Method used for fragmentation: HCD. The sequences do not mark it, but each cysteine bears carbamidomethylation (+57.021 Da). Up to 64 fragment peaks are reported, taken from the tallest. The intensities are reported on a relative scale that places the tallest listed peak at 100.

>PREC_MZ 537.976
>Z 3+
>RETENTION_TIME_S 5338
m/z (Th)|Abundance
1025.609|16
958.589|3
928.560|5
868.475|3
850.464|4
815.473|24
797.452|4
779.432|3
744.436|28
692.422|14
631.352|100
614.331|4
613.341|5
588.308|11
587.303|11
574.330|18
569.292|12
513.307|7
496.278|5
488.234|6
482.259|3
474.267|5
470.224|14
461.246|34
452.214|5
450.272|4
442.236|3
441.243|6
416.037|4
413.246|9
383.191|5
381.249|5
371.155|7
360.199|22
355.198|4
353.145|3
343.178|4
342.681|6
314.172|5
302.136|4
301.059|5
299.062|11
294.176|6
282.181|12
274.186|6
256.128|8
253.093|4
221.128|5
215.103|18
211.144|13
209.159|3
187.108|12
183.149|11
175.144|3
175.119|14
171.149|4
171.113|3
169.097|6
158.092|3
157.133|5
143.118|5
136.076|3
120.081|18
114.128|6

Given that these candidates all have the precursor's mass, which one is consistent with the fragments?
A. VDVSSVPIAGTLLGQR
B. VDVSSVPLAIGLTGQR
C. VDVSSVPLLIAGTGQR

B fits best. b and y ions matched to peaks: 13 for A, 15 for B and 12 for C.

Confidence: 0.99
Labelled peaks: 175.119 y1 +R, 360.199 y3 +GQ, 461.246 y4 +T, 574.330 y5 +L, 631.352 y6 +G, 744.436 y7 +I, 815.473 y8 +A, 928.560 y9 +L, 1025.609 y10 +P, 513.307 y10++, 215.103 b2 +VD, 314.172 b3 +V, 488.234 b5 +SS, 587.303 b6 +V, 868.475 b9 +PLA, 158.092 y1-NH3, 613.341 y6-H2O, 614.331 y6-NH3, 383.191 b4-H2O, 470.224 b5-H2O, 569.292 b6-H2O, 779.432 b8-H2O, 850.464 b9-H2O, 187.108 a2, 143.118 internal IG-CO, 171.113 internal IG, 183.149 internal PL-CO, 211.144 internal PL, 282.181 internal PLA, 302.136 internal DVS, 381.249 internal VPLA